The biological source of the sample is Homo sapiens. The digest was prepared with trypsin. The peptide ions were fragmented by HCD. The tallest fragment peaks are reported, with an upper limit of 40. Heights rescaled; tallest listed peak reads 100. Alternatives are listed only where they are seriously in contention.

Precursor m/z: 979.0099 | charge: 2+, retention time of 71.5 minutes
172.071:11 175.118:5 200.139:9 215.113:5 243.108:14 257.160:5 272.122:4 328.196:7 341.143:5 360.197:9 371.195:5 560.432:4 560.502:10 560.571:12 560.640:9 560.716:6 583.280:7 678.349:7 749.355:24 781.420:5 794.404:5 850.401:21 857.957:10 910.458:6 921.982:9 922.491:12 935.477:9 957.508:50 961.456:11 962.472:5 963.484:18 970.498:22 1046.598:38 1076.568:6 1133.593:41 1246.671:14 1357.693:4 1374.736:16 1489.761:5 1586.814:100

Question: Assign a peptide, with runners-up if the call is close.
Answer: [Carbamyl]-AGAKPDQIGIITPYEGQR
Confidence in the match: near certain, 99%

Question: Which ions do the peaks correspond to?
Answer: 172.071 b(2); 175.118 y(1); 200.139 int(AK); 215.113 a(3); 243.108 b(3); 257.160 int(GAK); 341.143 int(PDQ); 360.197 y(3); 583.280 b(6); 749.355 y(6); 850.401 y(7); 857.957 y(15)^2; 921.982 y(17)^2; 922.491 y(17)^2 M+1; 963.484 y(8); 970.498 prec-17^2; 1076.568 y(9); 1133.593 y(10); 1246.671 y(11); 1357.693 y(12)-17; 1374.736 y(12); 1489.761 y(13); 1586.814 y(14)